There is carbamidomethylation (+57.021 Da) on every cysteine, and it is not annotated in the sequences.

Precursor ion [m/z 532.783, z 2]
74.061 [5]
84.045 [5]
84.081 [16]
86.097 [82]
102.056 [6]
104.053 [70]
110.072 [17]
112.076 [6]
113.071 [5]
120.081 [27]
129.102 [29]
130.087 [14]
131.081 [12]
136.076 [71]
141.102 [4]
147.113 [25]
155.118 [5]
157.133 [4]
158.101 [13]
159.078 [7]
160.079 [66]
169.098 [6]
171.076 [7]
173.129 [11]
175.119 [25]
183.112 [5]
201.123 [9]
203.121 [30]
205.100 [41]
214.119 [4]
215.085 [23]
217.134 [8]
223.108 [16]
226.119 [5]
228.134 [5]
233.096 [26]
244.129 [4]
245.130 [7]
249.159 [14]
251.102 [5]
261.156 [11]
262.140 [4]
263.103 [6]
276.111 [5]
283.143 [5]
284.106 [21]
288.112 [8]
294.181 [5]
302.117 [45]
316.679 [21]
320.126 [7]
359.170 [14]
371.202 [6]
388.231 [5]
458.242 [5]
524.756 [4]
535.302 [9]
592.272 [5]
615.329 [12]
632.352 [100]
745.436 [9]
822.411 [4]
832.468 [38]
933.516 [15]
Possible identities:
* MTSLPFNVR: 0.99
Chemical formula: C47H77N13O13S | Calculated mass: 1063.5485 Da | Bond coverage: 7 of 8 | Protein: Metaxin-2 homolog (mtx-2, P34599)
Peak labels:
74.061 [5] "imm T"
84.045 [5] "unassigned"
84.081 [16] "unassigned"
86.097 [82] "imm L/I"
102.056 [6] "unassigned"
104.053 [70] "imm M"
110.072 [17] "unassigned"
112.076 [6] "unassigned"
113.071 [5] "unassigned"
120.081 [27] "imm F"
129.102 [29] "unassigned"
130.087 [14] "unassigned"
131.081 [12] "unassigned"
136.076 [71] "unassigned"
141.102 [4] "unassigned"
147.113 [25] "unassigned"
155.118 [5] "unassigned"
157.133 [4] "unassigned"
158.101 [13] "unassigned"
159.078 [7] "unassigned"
160.079 [66] "unassigned"
169.098 [6] "unassigned"
171.076 [7] "unassigned"
173.129 [11] "int SL-CO"
175.119 [25] "y1"
183.112 [5] "int SL-H2O"
201.123 [9] "int SL"
203.121 [30] "unassigned"
205.100 [41] "a2"
214.119 [4] "int NV"
215.085 [23] "b2-H2O"
217.134 [8] "int PF-CO"
223.108 [16] "unassigned"
226.119 [5] "unassigned"
228.134 [5] "unassigned"
233.096 [26] "b2"
244.129 [4] "unassigned"
245.130 [7] "int PF"
249.159 [14] "unassigned"
251.102 [5] "unassigned"
261.156 [11] "unassigned"
262.140 [4] "unassigned"
263.103 [6] "unassigned"
276.111 [5] "unassigned"
283.143 [5] "unassigned"
284.106 [21] "unassigned"
288.112 [8] "unassigned"
294.181 [5] "unassigned"
302.117 [45] "b3-H2O"
316.679 [21] "y5^2"
320.126 [7] "b3"
359.170 [14] "int PFN"
371.202 [6] "y3-NH3"
388.231 [5] "y3"
458.242 [5] "int PFNV"
524.756 [4] "unassigned"
535.302 [9] "y4"
592.272 [5] "unassigned"
615.329 [12] "y5-NH3"
632.352 [100] "y5"
745.436 [9] "y6"
822.411 [4] "unassigned"
832.468 [38] "y7"
933.516 [15] "y8"

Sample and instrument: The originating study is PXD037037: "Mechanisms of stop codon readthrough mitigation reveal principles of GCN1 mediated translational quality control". The study covers Caenorhabditis elegans and Homo sapiens. Proteins were cut into peptides with trypsin. Acquired on Q Exactive HF with HCD.